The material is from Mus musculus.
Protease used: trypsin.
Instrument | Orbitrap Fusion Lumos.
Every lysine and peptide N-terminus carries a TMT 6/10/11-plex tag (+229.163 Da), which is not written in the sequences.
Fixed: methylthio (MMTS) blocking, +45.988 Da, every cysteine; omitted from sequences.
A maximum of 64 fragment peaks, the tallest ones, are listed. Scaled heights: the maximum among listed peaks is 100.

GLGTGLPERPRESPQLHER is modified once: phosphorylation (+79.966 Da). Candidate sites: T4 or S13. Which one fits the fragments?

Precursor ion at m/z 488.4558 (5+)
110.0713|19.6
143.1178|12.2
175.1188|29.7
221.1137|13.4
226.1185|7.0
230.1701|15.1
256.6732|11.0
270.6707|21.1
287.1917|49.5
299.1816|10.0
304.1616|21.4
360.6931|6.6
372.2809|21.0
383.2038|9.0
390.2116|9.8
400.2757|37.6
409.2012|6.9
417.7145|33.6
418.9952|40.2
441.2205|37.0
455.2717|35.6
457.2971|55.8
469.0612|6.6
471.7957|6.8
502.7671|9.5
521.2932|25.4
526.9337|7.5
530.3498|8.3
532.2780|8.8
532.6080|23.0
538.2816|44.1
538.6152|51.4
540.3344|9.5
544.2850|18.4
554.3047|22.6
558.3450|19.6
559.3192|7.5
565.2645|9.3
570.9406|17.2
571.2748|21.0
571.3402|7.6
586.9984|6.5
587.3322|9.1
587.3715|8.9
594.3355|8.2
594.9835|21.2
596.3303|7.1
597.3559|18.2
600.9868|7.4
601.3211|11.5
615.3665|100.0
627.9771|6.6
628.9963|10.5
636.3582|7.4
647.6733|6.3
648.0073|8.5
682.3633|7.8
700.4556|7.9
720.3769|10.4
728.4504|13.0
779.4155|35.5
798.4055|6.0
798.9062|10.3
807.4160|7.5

The modification sits at S13, so the peptide is GLGTGLPERPRES[+79.9663]PQLHER. Checked against b11 3+ at 455.2717, b4 at 558.3450 and b5 at 615.3665: S13 fits, no fit for T4.

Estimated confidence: 0.99
Explained peaks:
- 175.1188: y1
- 304.1616: y2
- 441.2205: y3
- 221.1137: y3 2+
- 554.3047: y4
- 682.3633: y5
- 779.4155: y6
- 390.2116: y6 2+
- 570.9406: y13 3+
- 287.1917: b1
- 400.2757: b2
- 457.2971: b3
- 558.3450: b4
- 615.3665: b5
- 728.4504: b6
- 455.2717: b11 3+
- 540.3344: b4-H2O
- 597.3559: b5-H2O
- 372.2809: a2
- 530.3498: a4
- 587.3715: a5
- 700.4556: a6
- 226.1185: internal PQ
- 383.2038: internal PER
- 636.3582: internal PERPR
- 110.0713: Imm-H
- 230.1701: intact tag
- 571.2748: y13 3+ 13C